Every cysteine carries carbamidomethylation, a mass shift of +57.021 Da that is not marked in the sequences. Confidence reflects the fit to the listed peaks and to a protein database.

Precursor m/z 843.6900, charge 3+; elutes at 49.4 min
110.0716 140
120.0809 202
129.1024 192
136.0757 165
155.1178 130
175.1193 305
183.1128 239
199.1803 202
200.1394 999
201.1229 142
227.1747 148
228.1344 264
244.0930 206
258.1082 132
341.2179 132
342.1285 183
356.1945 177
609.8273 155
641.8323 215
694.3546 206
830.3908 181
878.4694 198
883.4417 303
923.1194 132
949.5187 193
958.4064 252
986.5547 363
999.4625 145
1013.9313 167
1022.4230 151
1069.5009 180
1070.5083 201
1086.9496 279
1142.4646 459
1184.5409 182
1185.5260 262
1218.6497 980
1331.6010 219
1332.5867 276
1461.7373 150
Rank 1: NLQEEMEEGHFDADGNYFLNR with an M+1 precursor
P(correct): 0.45
Next best: NLQ(deam)EEMEEGHFDADGNYFLNR, 0.40
From protein: CD2 antigen cytoplasmic tail-binding protein 2 (CD2BP2, O95400)
Residues: 91-111
Peak annotations under the best match:
110.0716 140 imm H
120.0809 202 imm F
129.1024 192 ?
136.0757 165 imm Y
155.1178 130 ?
175.1193 305 y1
183.1128 239 ?
199.1803 202 ?
200.1394 999 a2
201.1229 142 ?
227.1747 148 ?
228.1344 264 b2
244.0930 206 ADG internal
258.1082 132 QE internal
341.2179 132 ?
342.1285 183 ?
356.1945 177 b3
609.8273 155 ?
641.8323 215 ?
694.3546 206 ?
830.3908 181 ?
878.4694 198 ?
883.4417 303 y7
923.1194 132 ?
949.5187 193 ?
958.4064 252 ?
986.5547 363 ?
999.4625 145 ?
1013.9313 167 ?
1022.4230 151 y17^2
1069.5009 180 y9
1070.5083 201 y9 isotope
1086.9496 279 y18^2
1142.4646 459 y19-NH3^2
1184.5409 182 y10
1185.5260 262 ?
1218.6497 980 ?
1331.6010 219 y11
1332.5867 276 ?
1461.7373 150 ?

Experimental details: Species sampled: Homo sapiens. Fragmented by HCD.